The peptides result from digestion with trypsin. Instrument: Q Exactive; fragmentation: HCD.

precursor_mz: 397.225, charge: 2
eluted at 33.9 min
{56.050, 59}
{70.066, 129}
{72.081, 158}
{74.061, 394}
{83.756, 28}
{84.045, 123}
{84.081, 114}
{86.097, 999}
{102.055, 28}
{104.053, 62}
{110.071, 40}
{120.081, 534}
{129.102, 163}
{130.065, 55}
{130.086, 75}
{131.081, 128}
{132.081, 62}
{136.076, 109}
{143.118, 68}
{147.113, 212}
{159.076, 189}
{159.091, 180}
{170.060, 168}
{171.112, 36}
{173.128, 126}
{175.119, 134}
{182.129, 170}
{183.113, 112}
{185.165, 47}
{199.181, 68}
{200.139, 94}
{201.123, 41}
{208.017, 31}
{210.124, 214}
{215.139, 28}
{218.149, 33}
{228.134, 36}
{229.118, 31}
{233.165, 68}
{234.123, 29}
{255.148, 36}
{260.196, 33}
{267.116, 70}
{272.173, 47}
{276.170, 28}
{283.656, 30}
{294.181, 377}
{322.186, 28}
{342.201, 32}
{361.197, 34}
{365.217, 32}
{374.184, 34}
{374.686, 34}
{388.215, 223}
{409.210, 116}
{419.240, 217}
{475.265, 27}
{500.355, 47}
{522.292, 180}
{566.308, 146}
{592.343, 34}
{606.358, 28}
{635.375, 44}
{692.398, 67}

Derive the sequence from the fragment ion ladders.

The precursor at m/z 397.225 with charge 2+ has a neutral mass of 792.435 Da.

y fragments, read from the C-terminus, starting with one water and one proton (19.018):
y1 147.113: +128.095 = K
y2 294.181: +147.068 = F
y3 409.210: +115.029 = D
y4 522.292: +113.082 = L/I
y5 635.375: +113.083 = L/I
y6 692.398: +57.023 = G
From the last y ion up to MH+: 101.04 = T

TGIIDFK matches; calculated mass 792.438 Da. Telling L from I takes more than these masses.

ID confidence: very strong, 99%
Marked peaks: a1 (74.061); Imm-K-NH3 (84.081); Imm-L/I (86.097); Imm-F (120.081); y1-H2O (129.102); y1-NH3 (130.086); a2 (131.081); internal GI-CO (143.118); y1 (147.113); b2 (159.076); internal GI (171.112); internal ID-CO (201.123); internal ID (229.118); y2-H2O (276.170); y2 (294.181); internal IID (342.201); y3 (409.210); y4 (522.292); y5 (635.375); y6 (692.398)